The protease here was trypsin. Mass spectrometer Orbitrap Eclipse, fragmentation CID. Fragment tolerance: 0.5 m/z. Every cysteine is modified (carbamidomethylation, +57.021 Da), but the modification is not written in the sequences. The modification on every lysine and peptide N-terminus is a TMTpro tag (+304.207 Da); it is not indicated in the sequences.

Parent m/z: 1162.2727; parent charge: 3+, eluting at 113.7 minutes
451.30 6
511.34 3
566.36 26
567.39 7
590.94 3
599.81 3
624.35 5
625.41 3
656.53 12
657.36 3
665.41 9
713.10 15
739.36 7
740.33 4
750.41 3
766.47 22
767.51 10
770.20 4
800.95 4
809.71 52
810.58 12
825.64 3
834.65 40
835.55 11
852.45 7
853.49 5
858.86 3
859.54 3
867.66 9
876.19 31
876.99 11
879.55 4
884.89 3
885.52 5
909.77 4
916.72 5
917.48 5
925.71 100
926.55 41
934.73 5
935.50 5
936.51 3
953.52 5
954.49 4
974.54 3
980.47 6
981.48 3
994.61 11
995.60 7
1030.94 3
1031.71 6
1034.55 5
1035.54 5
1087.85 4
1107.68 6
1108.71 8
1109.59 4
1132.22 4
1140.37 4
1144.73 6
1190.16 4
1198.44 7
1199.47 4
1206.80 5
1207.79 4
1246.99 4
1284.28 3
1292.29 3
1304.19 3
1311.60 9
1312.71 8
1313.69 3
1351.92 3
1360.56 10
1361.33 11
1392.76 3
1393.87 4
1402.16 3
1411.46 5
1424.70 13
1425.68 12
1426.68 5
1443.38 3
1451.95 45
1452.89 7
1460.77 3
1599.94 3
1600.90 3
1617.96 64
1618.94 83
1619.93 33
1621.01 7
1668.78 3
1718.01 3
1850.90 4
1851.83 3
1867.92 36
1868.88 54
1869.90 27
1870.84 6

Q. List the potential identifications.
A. DSGGETESMLLNETVPQWVIDITVDK [0.99]

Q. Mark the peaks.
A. y1 (451.30) | y2 (566.36) | y2 isotope (567.39) | b10^2 (656.53) | y3 (665.41) | b11^2 (713.10) | b5 (750.41) | y4 (766.47) | y4 isotope (767.51) | y11^2 (809.71) | b13^2 (834.65) | b14-H2O^2 (876.19) | y5 (879.55) | b14^2 (884.89) | y13^2 (909.77) | b15-H2O^2 (925.71) | b7 (980.47) | b7 isotope (981.48) | y6 (994.61) | y6 isotope (995.60) | y16^2 (1087.85) | y7 (1107.68) | b9 (1198.44) | b9 isotope (1199.47) | y8 (1206.80) | y8 isotope (1207.79) | b10 (1311.60) | b10 isotope (1312.71) | b22^2 (1360.56) | y9 (1392.76) | b11 (1424.70) | b11 isotope (1425.68) | y11-H2O (1599.94) | y11 (1617.96) | b15-NH3 (1850.90) | b15-NH3 isotope (1851.83) | b15 (1867.92)

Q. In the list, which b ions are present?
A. b5, b7, b9, b10, b11, b13, b14, b15 and b22.

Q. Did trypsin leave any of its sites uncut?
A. No.

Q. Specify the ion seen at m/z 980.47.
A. Peak m/z 980.47 -> b7: the first 7 residues (DSGGETE), charge 1+.